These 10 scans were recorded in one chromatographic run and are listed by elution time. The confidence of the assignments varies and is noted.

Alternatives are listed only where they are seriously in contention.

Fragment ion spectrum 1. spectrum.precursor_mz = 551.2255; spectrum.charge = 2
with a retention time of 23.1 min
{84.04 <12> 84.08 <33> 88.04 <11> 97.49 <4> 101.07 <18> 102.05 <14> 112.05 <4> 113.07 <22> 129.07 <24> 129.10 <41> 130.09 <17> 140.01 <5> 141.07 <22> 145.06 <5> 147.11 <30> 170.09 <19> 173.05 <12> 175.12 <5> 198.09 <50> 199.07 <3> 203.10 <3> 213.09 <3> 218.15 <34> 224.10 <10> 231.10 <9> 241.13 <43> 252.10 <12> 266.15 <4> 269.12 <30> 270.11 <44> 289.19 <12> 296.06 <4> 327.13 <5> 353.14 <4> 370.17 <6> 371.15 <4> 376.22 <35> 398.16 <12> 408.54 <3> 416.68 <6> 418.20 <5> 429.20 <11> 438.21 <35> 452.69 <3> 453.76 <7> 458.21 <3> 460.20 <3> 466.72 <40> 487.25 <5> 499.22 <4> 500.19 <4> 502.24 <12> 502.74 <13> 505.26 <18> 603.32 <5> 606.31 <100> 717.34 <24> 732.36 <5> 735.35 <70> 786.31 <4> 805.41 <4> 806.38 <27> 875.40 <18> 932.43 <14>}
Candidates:
1. AGS[+79.9663]AETESAAK - 99%
Modified residues: phosphorylation on S3; Bonds covered: 9 of 10; Organism: Rattus norvegicus
Peak assignments: 147.11 = y1, 218.15 = y2, 289.19 = y3, 376.22 = y4, 505.26 = y5, 606.31 = y6, 735.35 = y7, 806.38 = y8, 129.07 = b2, 296.06 = b3, 129.10 = y1-H2O, 130.09 = y1-NH3, 487.25 = y5-H2O, 717.34 = y7-H2O, 875.40 = y9-H3PO4, 438.21 = y9-H3PO4(2+), 932.43 = y10-H3PO4, 466.72 = y10-H3PO4(2+), 198.09 = b3-H3PO4, 269.12 = b4-H3PO4, 398.16 = b5-H3PO4, 499.22 = b6-H3PO4, 101.07 = a2, 502.24 = precursor-H3PO4(2+), 203.10 = int(ET-CO), 213.09 = int(ET-H2O), 231.10 = int(ET), 84.04 = immonium E-H2O, 84.08 = immonium K-NH3, 102.05 = immonium E, 502.74 = precursor-H3PO4(2+) isotope

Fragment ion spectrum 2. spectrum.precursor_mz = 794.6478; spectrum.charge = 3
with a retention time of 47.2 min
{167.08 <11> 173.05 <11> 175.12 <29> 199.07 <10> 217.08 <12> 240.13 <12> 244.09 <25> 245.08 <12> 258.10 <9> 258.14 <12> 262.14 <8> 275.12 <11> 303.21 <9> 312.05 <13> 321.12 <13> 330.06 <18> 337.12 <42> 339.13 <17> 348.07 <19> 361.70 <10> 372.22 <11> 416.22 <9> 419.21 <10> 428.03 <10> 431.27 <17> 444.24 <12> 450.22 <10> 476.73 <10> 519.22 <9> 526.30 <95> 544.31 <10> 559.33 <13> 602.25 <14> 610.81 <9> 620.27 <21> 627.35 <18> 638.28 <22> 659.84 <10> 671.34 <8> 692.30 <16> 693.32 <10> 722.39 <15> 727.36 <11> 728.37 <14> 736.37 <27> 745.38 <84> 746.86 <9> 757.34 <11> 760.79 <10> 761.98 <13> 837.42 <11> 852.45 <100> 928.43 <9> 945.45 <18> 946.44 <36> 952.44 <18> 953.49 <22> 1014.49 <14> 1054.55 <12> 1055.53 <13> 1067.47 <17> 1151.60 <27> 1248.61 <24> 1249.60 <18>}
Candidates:
1. KSLDS[+79.9663]DESEDEDDDYQQKR - 70%
2. KSLDSDES[+79.9663]EDEDDDYQQKR - 25%
3. KS[+79.9663]LDSDESEDEDDDYQQKR - 5%
Localization is not certain.
Organism: Rattus norvegicus
Peak assignments under the best match: 175.12 = y1, 303.21 = y2, 431.27 = y3, 559.33 = y4, 722.39 = y5, 361.70 = y5(2+), 837.42 = y6, 419.21 = y6(2+), 952.44 = y7, 476.73 = y7(2+), 1067.47 = y8, 444.24 = b4, 761.98 = precursor-H3PO4(3+)

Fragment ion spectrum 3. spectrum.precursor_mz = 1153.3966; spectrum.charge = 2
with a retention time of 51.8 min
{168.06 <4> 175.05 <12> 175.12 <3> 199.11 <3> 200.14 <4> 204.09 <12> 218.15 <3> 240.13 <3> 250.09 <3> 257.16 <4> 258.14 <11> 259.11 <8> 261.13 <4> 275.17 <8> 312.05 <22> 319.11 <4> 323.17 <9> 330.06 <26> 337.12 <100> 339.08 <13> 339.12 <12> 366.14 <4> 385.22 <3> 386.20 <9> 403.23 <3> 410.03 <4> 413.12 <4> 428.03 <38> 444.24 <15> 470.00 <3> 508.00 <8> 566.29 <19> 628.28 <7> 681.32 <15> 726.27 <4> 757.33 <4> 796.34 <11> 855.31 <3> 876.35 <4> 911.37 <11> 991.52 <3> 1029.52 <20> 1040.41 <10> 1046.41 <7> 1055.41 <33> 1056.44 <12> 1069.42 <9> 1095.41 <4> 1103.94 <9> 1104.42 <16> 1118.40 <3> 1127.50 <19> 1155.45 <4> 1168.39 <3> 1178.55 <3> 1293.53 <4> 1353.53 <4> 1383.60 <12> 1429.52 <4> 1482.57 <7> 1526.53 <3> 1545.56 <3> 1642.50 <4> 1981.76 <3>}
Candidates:
1. KSLDS[+79.9663]DES[+79.9663]EDEDDDYQQK - 98%
Modified residues: phosphorylation on S5 and phosphorylation on S8; Bonds covered: 11 of 17; Organism: Rattus norvegicus
Peak assignments: 275.17 = y2, 403.23 = y3, 566.29 = y4, 681.32 = y5, 796.34 = y6, 911.37 = y7, 1040.41 = y8, 1155.45 = y9, 444.24 = b4, 726.27 = b6, 855.31 = b7, 257.16 = y2-H2O, 258.14 = y2-NH3, 385.22 = y3-H2O, 386.20 = y3-NH3, 1482.57 = y12-H3PO4, 199.11 = b2-NH3, 628.28 = b6-H3PO4, 757.33 = b7-H3PO4, 1168.39 = b10-H3PO4, 1642.50 = b14-H3PO4, 1104.42 = precursor-H3PO4(2+)

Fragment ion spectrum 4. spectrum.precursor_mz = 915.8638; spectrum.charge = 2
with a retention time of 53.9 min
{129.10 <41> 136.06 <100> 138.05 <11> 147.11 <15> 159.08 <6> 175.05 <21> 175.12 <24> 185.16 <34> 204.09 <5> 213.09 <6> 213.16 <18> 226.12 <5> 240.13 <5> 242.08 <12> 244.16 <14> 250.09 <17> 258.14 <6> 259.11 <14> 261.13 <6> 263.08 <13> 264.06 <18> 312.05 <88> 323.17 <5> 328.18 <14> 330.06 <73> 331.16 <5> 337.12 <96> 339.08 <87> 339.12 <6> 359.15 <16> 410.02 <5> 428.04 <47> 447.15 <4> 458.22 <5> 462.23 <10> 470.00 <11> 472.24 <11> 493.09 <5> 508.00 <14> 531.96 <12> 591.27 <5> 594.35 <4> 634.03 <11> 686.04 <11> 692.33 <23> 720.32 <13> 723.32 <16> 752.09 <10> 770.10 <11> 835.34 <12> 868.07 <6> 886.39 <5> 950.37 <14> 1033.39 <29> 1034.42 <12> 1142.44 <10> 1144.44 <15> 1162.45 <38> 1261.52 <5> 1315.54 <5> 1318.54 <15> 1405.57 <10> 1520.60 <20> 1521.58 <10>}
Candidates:
1. TGEPDGESLDEQATS[+79.9663]SK - 35%
2. TGEPDGESLDEQAT[+79.9663]SSK - 25%
3. TGEPDGESLDEQATSS[+79.9663]K - 25%
4. another sequence or form - 15%
Localization is not certain.
Organism: Rattus norvegicus
Peak assignments under the best match: 147.11 = y1, 159.08 = b2, 886.39 = b9, 129.10 = y1-H2O, 723.32 = y14-H3PO4(2+)

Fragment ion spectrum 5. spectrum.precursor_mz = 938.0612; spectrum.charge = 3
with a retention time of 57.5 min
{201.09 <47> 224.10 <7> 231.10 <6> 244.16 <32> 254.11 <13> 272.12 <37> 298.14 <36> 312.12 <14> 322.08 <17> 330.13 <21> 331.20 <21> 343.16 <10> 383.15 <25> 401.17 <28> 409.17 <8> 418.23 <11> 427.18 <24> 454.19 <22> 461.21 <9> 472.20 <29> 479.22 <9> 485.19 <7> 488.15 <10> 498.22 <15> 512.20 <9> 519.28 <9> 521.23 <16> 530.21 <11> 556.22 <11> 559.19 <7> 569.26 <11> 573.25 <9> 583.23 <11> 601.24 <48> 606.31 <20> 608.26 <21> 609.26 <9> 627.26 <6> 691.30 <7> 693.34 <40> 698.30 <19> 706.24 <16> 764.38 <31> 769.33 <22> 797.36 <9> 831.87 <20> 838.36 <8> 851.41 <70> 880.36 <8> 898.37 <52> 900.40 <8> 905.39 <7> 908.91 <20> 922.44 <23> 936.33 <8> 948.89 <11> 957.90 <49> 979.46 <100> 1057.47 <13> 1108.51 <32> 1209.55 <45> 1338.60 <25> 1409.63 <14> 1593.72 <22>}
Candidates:
1. EAAEAEPAEPGS[+79.9663]PSAETEGASASSTSSPK - 99%
Modified residues: phosphorylation on S12; Bonds covered: 23 of 28; Organism: Rattus norvegicus
Peak assignments: 244.16 = y2, 331.20 = y3, 418.23 = y4, 519.28 = y5, 606.31 = y6, 693.34 = y7, 764.38 = y8, 851.41 = y9, 922.44 = y10, 979.46 = y11, 1108.51 = y12, 1209.55 = y13, 1338.60 = y14, 1409.63 = y15, 1593.72 = y17, 797.36 = y17(2+), 957.90 = y20(2+), 201.09 = b2, 272.12 = b3, 401.17 = b4, 472.20 = b5, 601.24 = b6, 698.30 = b7, 769.33 = b8, 898.37 = b9, 831.87 = y18-H3PO4(2+), 908.91 = y20-H3PO4(2+), 948.89 = y20-H2O(2+), 1057.47 = y23-H3PO4(2+), 254.11 = b3-H2O, 383.15 = b4-H2O, 454.19 = b5-H2O, 583.23 = b6-H2O, 880.36 = b9-H2O, 573.25 = a6, 905.39 = precursor-H3PO4(3+), 231.10 = int(ET), 298.14 = int(AEP), 312.12 = int(EAE-H2O), 322.08 = int(PGS[+79.9663]), 330.13 = int(EAE), 343.16 = int(AAEA), 427.18 = int(EAEP)

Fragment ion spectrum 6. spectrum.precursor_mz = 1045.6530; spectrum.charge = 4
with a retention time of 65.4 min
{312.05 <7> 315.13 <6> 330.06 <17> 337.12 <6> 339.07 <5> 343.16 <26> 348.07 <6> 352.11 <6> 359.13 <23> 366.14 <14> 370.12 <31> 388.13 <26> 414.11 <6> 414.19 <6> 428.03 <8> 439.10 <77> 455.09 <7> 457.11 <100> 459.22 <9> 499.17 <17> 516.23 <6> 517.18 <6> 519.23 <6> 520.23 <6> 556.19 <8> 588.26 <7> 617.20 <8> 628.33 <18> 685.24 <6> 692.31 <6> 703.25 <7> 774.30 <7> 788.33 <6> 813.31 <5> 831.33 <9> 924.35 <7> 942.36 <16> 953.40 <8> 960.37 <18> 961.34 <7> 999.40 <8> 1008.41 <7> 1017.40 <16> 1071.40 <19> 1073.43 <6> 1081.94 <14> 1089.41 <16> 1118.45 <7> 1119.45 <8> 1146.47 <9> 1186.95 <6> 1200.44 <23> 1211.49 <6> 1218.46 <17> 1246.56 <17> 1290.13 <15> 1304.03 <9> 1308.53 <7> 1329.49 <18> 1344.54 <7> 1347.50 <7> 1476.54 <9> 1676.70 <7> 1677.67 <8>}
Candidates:
1. EEEEGEKEEEEEGQEEEEEEDEGVKSDQAEEGGS[+79.9663]EK - 90%
Modified residues: phosphorylation on S34; Bonds covered: 10 of 35; Organism: Rattus norvegicus
Peak assignments: 1344.54 = y12, 388.13 = b3, 517.18 = b4, 703.25 = b6, 831.33 = b7, 960.37 = b8, 1089.41 = b9, 1218.46 = b10, 1347.50 = b11, 1476.54 = b12, 459.22 = y5-H3PO4, 588.26 = y6-H3PO4, 788.33 = y8-H3PO4, 1118.45 = y11-H3PO4, 1246.56 = y12-H3PO4, 1017.40 = y19-H3PO4(2+), 1081.94 = y20-H3PO4(2+), 1146.47 = y21-H3PO4(2+), 1186.95 = y21-NH3(2+), 370.12 = b3-H2O, 499.17 = b4-H2O, 556.19 = b5-H2O, 685.24 = b6-H2O, 813.31 = b7-H2O, 942.36 = b8-H2O, 1071.40 = b9-H2O, 1200.44 = b10-H2O, 1329.49 = b11-H2O, 315.13 = int(EGQ), 516.23 = int(EKEE), 1119.45 = y11-H3PO4 isotope

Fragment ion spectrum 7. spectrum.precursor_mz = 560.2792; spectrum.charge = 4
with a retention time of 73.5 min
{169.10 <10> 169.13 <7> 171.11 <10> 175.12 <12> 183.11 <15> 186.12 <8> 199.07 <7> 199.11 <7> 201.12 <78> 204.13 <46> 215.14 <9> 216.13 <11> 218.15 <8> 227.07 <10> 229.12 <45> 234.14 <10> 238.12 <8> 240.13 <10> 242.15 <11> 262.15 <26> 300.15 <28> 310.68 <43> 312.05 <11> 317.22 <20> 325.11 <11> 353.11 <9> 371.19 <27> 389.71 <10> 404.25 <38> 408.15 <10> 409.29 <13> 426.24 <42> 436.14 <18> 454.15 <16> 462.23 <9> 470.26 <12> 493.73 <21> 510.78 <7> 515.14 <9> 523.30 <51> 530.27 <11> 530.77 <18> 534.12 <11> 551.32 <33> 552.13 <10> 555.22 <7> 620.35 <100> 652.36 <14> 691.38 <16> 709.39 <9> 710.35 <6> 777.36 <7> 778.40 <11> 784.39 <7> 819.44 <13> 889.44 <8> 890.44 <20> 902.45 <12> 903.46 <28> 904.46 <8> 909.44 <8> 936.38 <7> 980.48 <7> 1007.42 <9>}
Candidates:
1. DLAAVAAQKS[+79.9663]PSAEGAAPPPGPR - 75%
2. DLAAVAAQKSPS[+79.9663]AEGAAPPPGPR - 15%
Localization is not certain.
Organism: Rattus norvegicus
Peak assignments under the best match: 175.12 = y1, 426.24 = y4, 523.30 = y5, 262.15 = y5(2+), 620.35 = y6, 310.68 = y6(2+), 691.38 = y7, 819.44 = y9, 229.12 = b2, 300.15 = b3, 371.19 = b4, 470.26 = b5, 201.12 = a2, 169.10 = int(AP), 171.11 = int(AV), 240.13 = int(AAP), 242.15 = int(AAV)

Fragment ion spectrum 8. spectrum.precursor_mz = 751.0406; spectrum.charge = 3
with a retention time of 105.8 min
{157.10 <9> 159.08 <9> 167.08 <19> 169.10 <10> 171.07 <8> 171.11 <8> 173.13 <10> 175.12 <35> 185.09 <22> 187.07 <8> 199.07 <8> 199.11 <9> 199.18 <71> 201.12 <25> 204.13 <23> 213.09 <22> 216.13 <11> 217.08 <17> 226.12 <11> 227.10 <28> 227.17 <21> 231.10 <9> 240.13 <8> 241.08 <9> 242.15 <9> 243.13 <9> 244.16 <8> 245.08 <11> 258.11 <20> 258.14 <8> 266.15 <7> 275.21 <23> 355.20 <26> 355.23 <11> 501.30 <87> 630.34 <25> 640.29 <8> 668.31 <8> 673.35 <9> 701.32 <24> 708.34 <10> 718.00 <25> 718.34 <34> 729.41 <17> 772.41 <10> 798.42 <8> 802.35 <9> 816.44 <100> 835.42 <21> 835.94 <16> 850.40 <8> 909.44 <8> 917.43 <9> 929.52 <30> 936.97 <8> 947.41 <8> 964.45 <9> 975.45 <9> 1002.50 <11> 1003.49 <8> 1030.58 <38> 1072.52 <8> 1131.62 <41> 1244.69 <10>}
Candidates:
1. LLQEGS[+79.9663]PSDITTLSVEPEKK - 95%
Modified residues: phosphorylation on S6; Bonds covered: 12 of 19
Peak assignments: 275.21 = y2, 501.30 = y4, 630.34 = y5, 729.41 = y6, 816.44 = y7, 929.52 = y8, 1030.58 = y9, 1131.62 = y10, 1244.69 = y11, 772.41 = y14(2+), 227.17 = b2, 355.23 = b3, 242.15 = y4-H2O(2+), 835.42 = y16-H3PO4(2+), 909.44 = b9-H3PO4, 199.18 = a2, 157.10 = int(PS-CO), 159.08 = int(EG-CO), 167.08 = int(PS-H2O), 173.13 = int(LS-CO), 185.09 = int(PS), 187.07 = int(EG), 199.11 = int(EP-CO), 201.12 = int(LS), 227.10 = int(EP), 240.13 = int(EK-H2O), 258.11 = int(QE), 258.14 = int(EK), 355.20 = int(PEK)

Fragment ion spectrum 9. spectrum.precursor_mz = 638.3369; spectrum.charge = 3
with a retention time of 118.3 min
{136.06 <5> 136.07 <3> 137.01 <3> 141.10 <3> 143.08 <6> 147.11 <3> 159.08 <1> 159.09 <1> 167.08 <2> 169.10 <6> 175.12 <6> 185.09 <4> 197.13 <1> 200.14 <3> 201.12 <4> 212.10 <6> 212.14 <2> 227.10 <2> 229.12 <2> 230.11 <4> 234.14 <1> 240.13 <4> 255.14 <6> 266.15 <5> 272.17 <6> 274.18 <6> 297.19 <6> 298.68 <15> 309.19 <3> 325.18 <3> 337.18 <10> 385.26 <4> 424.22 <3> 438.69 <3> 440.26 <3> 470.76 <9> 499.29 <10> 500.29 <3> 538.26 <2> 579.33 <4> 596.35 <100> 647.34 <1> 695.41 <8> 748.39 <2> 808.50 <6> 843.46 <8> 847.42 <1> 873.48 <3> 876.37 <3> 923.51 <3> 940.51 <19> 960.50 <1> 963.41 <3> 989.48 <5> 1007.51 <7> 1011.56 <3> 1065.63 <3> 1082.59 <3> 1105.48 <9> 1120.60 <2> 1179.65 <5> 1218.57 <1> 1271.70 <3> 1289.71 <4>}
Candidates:
1. AASPAKPSS[+79.9663]LDLVPNLPR - 55%
2. AASPAKPS[+79.9663]SLDLVPNLPR - 30%
3. AAS[+79.9663]PAKPSSLDLVPNLPR - 10%
Localization is not certain.
Organism: Rattus norvegicus
Peak assignments under the best match: 175.12 = y1, 272.17 = y2, 385.26 = y3, 499.29 = y4, 596.35 = y5, 298.68 = y5(2+), 695.41 = y6, 808.50 = y7, 143.08 = b2, 230.11 = b3, 1105.48 = b11, 1218.57 = b12, 255.14 = y2-NH3, 579.33 = y5-NH3, 1289.71 = y12-H3PO4, 212.10 = b3-H2O, 1007.51 = b11-H3PO4, 1120.60 = b12-H3PO4, 141.10 = int(PA-CO), 159.08 = int(AS), 167.08 = int(SP-H2O), 169.10 = int(PA), 185.09 = int(SP), 197.13 = int(VP), 200.14 = int(AK), 201.12 = int(LD-CO), 229.12 = int(LD), 297.19 = int(PAK), 325.18 = int(PNL)

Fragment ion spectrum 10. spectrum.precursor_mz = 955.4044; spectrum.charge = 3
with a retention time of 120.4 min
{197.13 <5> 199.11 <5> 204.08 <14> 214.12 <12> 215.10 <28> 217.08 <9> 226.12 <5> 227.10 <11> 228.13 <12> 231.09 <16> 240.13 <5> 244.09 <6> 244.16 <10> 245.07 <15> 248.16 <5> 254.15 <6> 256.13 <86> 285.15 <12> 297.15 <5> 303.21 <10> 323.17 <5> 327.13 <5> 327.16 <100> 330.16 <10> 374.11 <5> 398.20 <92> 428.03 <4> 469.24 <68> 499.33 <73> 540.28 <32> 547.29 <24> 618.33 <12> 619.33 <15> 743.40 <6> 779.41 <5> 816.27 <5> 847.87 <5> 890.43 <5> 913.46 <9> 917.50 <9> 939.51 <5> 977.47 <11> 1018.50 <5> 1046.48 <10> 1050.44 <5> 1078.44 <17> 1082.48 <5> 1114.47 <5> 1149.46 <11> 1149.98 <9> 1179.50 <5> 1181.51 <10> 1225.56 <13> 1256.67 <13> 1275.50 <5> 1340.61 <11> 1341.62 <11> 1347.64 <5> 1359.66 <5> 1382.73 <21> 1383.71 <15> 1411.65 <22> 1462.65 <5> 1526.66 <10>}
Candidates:
1. [+42.0106]-AAAAAAAAGDS[+79.9663]DSWDADTFSM[+15.9949]EDPVRK - 50%
2. [+42.0106]-AAAAAAAAGDSDS[+79.9663]WDADTFSM[+15.9949]EDPVRK - 40%
Localization is not certain.
Organism: Rattus norvegicus
Peak assignments under the best match: 303.21 = y2, 499.33 = y4, 743.40 = y6, 890.43 = y7, 977.47 = y8, 1225.56 = y10, 1340.61 = y11, 1411.65 = y12, 1526.66 = y13, 256.13 = b3, 327.16 = b4, 398.20 = b5, 469.24 = b6, 540.28 = b7, 1347.64 = y12-CH4SO, 847.87 = y14-H2O(2+), 1078.44 = y19-H3PO4(2+), 1149.46 = y21-H3PO4(2+), 228.13 = a3, 197.13 = int(PV), 214.12 = int(AAA), 217.08 = int(DT), 244.09 = int(AGD), 245.07 = int(ED), 285.15 = int(AAAA), 1341.62 = y11 isotope

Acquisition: Organisms in this study: Macaca mulatta and Rattus norvegicus. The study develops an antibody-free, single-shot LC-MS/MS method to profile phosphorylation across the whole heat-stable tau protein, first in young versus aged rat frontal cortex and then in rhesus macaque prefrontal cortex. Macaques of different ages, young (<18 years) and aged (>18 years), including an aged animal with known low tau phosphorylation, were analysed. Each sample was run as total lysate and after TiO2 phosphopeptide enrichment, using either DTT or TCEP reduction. The peptides come from proteins digested with trypsin. MS/MS acquired on Q Exactive.